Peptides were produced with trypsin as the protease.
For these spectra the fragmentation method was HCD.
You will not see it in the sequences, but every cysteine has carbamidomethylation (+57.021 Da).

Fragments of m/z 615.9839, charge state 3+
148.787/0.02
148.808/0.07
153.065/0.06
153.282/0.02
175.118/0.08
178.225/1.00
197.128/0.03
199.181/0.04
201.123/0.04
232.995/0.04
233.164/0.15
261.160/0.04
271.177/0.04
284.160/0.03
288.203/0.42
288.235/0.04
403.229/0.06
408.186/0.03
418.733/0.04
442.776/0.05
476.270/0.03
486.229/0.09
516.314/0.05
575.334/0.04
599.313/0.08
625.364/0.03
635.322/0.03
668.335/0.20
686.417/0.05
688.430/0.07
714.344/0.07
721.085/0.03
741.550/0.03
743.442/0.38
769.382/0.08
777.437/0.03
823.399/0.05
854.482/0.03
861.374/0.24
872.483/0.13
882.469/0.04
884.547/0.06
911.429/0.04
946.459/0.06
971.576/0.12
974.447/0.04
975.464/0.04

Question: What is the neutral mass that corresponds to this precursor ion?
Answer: Evaluating 3 × (m/z − 1.00728) gives 1844.930 Da.

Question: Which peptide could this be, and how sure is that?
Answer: ERAEIS(fo)M(ox)LEGAVLDIR (confidence 0.90)

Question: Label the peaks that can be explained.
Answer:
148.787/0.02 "?"
148.808/0.07 "?"
153.065/0.06 "?"
153.282/0.02 "?"
175.118/0.08 "y1"
178.225/1.00 "?"
197.128/0.03 "?"
199.181/0.04 "?"
201.123/0.04 "?"
232.995/0.04 "?"
233.164/0.15 "?"
261.160/0.04 "?"
271.177/0.04 "y2-NH3"
284.160/0.03 "?"
288.203/0.42 "y2"
288.235/0.04 "?"
403.229/0.06 "y3"
408.186/0.03 "?"
418.733/0.04 "?"
442.776/0.05 "?"
476.270/0.03 "?"
486.229/0.09 "b4"
516.314/0.05 "y4"
575.334/0.04 "?"
599.313/0.08 "b5"
625.364/0.03 "?"
635.322/0.03 "?"
668.335/0.20 "?"
686.417/0.05 "y6"
688.430/0.07 "?"
714.344/0.07 "b6"
721.085/0.03 "?"
741.550/0.03 "?"
743.442/0.38 "y7"
769.382/0.08 "?"
777.437/0.03 "?"
823.399/0.05 "?"
854.482/0.03 "?"
861.374/0.24 "b7"
872.483/0.13 "y8"
882.469/0.04 "?"
884.547/0.06 "?"
911.429/0.04 "?"
946.459/0.06 "?"
971.576/0.12 "?"
974.447/0.04 "?"
975.464/0.04 "?"

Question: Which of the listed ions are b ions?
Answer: b4, b5, b6 and b7.